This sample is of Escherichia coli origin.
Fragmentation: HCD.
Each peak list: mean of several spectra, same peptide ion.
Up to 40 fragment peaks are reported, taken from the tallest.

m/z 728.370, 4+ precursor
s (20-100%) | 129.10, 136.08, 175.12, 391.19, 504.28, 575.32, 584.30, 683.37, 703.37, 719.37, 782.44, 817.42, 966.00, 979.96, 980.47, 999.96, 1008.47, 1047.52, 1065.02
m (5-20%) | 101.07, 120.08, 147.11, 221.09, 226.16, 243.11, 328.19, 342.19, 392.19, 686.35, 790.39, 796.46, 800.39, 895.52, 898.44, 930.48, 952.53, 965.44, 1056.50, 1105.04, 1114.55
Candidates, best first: {"PKDGSVVVLGYTDRIGSDAYNQALSER": "very high"}
Elemental formula: C125H200N36O44
Cleavages seen: 16 of 26
Fragment annotation: 101.07 = immonium Q, 136.08 = immonium Y, 175.12 = y1+, 221.09 = int GY, 226.16 = b2+, 243.11 = int NQ, 342.19 = b7++, 391.19 = y3+, 392.19 = y3+ M+1, 504.28 = y4+, 575.32 = y5+, 584.30 = b6+, 683.37 = b7+, 686.35 = y6-NH3+, 703.37 = y6+, 782.44 = b8+, 790.39 = y14++, 800.39 = y7-NH3+, 817.42 = y7+, 895.52 = b9+, 898.44 = y16++, 930.48 = b18++, 966.00 = b19++, 979.96 = y17++, 980.47 = y17++ M+1, 999.96 = y18-NH3++, 1008.47 = y18++, 1047.52 = b20++, 1056.50 = y19-NH3++, 1065.02 = y19++, 1114.55 = y20++